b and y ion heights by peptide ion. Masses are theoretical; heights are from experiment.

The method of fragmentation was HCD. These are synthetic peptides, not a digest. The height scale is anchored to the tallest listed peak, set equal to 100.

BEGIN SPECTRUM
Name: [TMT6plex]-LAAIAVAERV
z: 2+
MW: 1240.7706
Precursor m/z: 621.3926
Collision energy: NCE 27
"mass/charge","Relative","assignment"
"274.19","44","y2"
"343.25","79","b1"
"414.29","35","b2"
"474.27","7","y4"
"485.33","28","b3"
"562.85","100","b9++"
"573.34","9","y5"
"598.41","39","b4"
"644.37","37","y6"
"669.45","38","b5"
"757.46","18","y7"
"768.52","34","b6"
"828.49","22","y8"
"839.56","16","b7"
"899.53","62","y9"
"968.60","30","b8"
END SPECTRUM

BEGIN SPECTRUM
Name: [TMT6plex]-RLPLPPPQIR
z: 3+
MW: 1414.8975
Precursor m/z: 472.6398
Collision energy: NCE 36
"mass/charge","Relative","assignment"
"175.12","45","y1"
"193.64","25","b1++"
"250.18","12","b2++"
"257.16","3","y4++"
"288.20","4","y2"
"298.71","25","b3++"
"305.69","32","y5++"
"354.21","34","y6++"
"355.25","70","b4++"
"386.27","11","b1"
"403.78","44","b5++"
"416.26","4","y3"
"452.30","24","b6++"
"499.36","3","b2"
"500.83","9","b7++"
"513.31","52","y4"
"564.86","35","b8++"
"596.41","5","b3"
"610.37","93","y5"
"621.40","6","b9++"
"707.42","100","y6"
"709.49","22","b4"
"806.54","2","b5"
"820.50","4","y7"
"917.56","14","y8"
"1030.64","3","y9"
"1128.71","3","b8"
END SPECTRUM

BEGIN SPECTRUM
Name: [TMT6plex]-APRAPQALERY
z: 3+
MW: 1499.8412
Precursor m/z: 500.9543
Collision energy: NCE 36
"mass/charge","Relative","assignment"
"182.08","18","y1"
"277.68","61","b3++"
"301.21","52","b1"
"313.20","9","b4++"
"338.18","30","y2"
"361.73","6","b5++"
"425.76","26","b6++"
"438.73","19","y7++"
"461.28","52","b7++"
"467.22","10","y3"
"474.25","2","y8++"
"517.82","54","b8++"
"580.31","17","y4"
"582.34","100","b9++"
"600.83","31","y10++"
"651.35","64","y5"
"779.40","32","y6"
"850.51","2","b6"
"876.46","63","y7"
"921.55","7","b7"
"947.49","24","y8"
END SPECTRUM

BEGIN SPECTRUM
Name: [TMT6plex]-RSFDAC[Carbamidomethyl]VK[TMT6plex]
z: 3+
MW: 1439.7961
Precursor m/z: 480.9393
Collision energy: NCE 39
"mass/charge","Relative","assignment"
"193.64","5","b1++"
"237.16","5","b2++"
"310.69","2","b3++"
"318.19","1","y3++"
"368.20","100","b4++"
"376.28","62","y1"
"386.27","3","b1"
"403.72","4","b5++"
"475.34","34","y2"
"483.74","18","b6++"
"533.27","4","b7++"
"620.37","2","b3"
"635.37","16","y3"
"706.41","27","y4"
"735.40","10","b4"
"806.44","3","b5"
"821.44","2","y5"
"966.47","3","b6"
"968.51","1","y6"
"1055.54","1","y7"
"1065.53","1","b7"
END SPECTRUM

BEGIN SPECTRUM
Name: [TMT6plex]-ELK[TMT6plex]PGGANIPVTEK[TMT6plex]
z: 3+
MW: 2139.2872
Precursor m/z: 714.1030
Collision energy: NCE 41
"mass/charge","Relative","assignment"
"359.21","26","b1"
"376.28","32","y1"
"415.28","20","b3++"
"472.30","17","b2"
"492.32","5","b5++"
"505.32","17","y2"
"520.83","17","b6++"
"556.35","24","b7++"
"606.37","46","y3"
"613.37","100","b8++"
"669.91","9","b9++"
"705.43","15","y4"
"802.49","57","y5"
"829.55","20","b3"
"915.57","3","y6"
"983.63","1","b5"
"1029.61","1","y7"
"1111.69","3","b7"
"1225.73","10","b8"
"1311.75","4","y11"
"1338.81","1","b9"
END SPECTRUM

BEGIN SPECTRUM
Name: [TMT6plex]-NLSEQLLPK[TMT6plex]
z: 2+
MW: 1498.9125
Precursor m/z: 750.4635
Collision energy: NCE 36
"mass/charge","Relative","assignment"
"344.21","21","b1"
"376.28","10","y1"
"457.30","14","b2"
"473.33","100","y2"
"544.33","10","b3"
"586.41","16","y3"
"673.37","16","b4"
"699.50","7","y4"
"801.43","33","b5"
"827.56","6","y5"
"914.51","39","b6"
"956.60","4","y6"
"1027.60","35","b7"
"1043.63","7","y7"
"1156.71","3","y8"
END SPECTRUM

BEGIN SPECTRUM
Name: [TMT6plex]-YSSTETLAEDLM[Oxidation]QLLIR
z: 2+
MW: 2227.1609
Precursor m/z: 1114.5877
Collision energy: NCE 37
"mass/charge","Relative","assignment"
"175.12","100","y1"
"288.20","9","y2"
"393.23","38","b1"
"401.29","11","y3"
"480.27","23","b2"
"514.37","9","y4"
"567.30","15","b3"
"642.43","14","y5"
"668.35","14","b4"
"797.39","38","b5"
"898.44","33","b6"
"902.55","6","y7"
"1011.52","35","b7"
"1326.63","49","b10"
"1439.71","13","b11"
END SPECTRUM

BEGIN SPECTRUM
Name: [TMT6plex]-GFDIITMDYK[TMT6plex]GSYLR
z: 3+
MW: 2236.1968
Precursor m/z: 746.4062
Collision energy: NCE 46
"mass/charge","Relative","assignment"
"175.12","30","y1"
"287.19","13","b1"
"288.20","5","y2"
"434.26","9","b2"
"451.27","4","y3"
"538.30","3","y4"
"549.29","100","b3"
"558.32","8","y7++"
"595.32","6","y5"
"662.37","26","b4"
"775.46","8","b5"
"876.50","3","b6"
"1115.64","4","y7"
"1122.57","4","b8"
"1462.76","1","y10"
END SPECTRUM

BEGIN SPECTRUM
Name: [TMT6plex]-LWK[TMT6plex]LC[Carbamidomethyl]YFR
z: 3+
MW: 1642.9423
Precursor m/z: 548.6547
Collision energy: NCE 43
"mass/charge","Relative","assignment"
"175.12","100","y1"
"322.19","11","y2"
"343.25","43","b1"
"443.80","55","b3++"
"485.25","8","y3"
"500.34","38","b4++"
"529.33","10","b2"
"558.32","5","y6++"
"580.36","35","b5++"
"645.28","9","y4"
"651.35","18","y7++"
"661.89","6","b6++"
"735.42","6","b7++"
"758.37","10","y5"
"1115.62","1","y6"
"1301.70","1","y7"
END SPECTRUM

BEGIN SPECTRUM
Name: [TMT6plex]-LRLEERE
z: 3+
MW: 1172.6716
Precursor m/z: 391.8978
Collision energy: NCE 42
"mass/charge","Relative","assignment"
"148.06","16","y1"
"250.18","36","b2++"
"304.16","92","y2"
"306.72","7","b3++"
"343.25","66","b1"
"371.24","40","b4++"
"433.20","100","y3"
"435.77","12","b5++"
"499.36","11","b2"
"562.25","49","y4"
"675.33","25","y5"
END SPECTRUM

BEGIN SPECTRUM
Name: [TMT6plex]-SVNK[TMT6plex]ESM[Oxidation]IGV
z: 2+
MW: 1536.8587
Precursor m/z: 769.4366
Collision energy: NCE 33
"mass/charge","Relative","assignment"
"175.11","3","y2"
"288.19","5","y3"
"317.20","25","b1"
"416.27","18","b2"
"435.23","2","y4"
"508.81","54","b5++"
"522.26","1","y5"
"530.31","11","b3"
"552.33","46","b6++"
"611.34","1","y9++"
"625.84","100","b7++"
"682.39","86","b8++"
"710.90","46","b9++"
"887.57","3","b4"
"1008.56","2","y7"
"1016.61","6","b5"
"1103.65","4","b6"
"1122.60","5","y8"
"1221.67","3","y9"
END SPECTRUM

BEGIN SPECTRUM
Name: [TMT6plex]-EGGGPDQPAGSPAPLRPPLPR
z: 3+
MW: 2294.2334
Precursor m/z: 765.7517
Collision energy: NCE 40
"mass/charge","Relative","assignment"
"175.12","22","y1"
"272.17","15","y2"
"290.18","2","y5++"
"359.21","21","b1"
"368.23","2","y6++"
"385.26","1","y3"
"416.23","10","b2"
"473.26","15","b3"
"482.31","4","y4"
"530.28","61","b4"
"557.35","14","y10++"
"579.36","52","y5"
"600.86","4","y11++"
"627.33","2","b5"
"629.37","5","y12++"
"664.89","3","y13++"
"713.42","22","y14++"
"735.46","2","y6"
"742.36","100","b6"
"777.45","38","y15++"
"858.95","6","b16++"
"870.42","64","b7"
"883.49","3","y17++"
"907.47","1","b17++"
"912.00","2","y18++"
"940.51","4","y19++"
"945.60","7","y8"
"956.00","1","b18++"
"967.47","2","b8"
"969.02","10","y20++"
"1012.54","3","b19++"
"1016.64","2","y9"
"1038.51","4","b9"
"1061.07","5","b20++"
"1095.53","4","b10"
"1113.69","11","y10"
"1182.56","6","b11"
"1200.72","2","y11"
"1257.74","5","y12"
"1328.78","3","y13"
"1350.65","2","b13"
"1425.83","4","y14"
END SPECTRUM

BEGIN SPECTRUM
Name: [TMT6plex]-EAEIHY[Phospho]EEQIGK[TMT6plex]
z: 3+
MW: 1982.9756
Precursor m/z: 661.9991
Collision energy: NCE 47
"mass/charge","Relative","assignment"
"359.21","13","b1"
"376.28","10","y1"
"405.22","25","b5++"
"430.25","17","b2"
"433.30","41","y2"
"526.74","13","b6++"
"546.38","14","y3"
"559.29","100","b3"
"591.26","5","b7++"
"655.78","2","b8++"
"672.38","56","b4"
"803.48","2","y5"
"809.44","4","b5"
"932.53","2","y6"
END SPECTRUM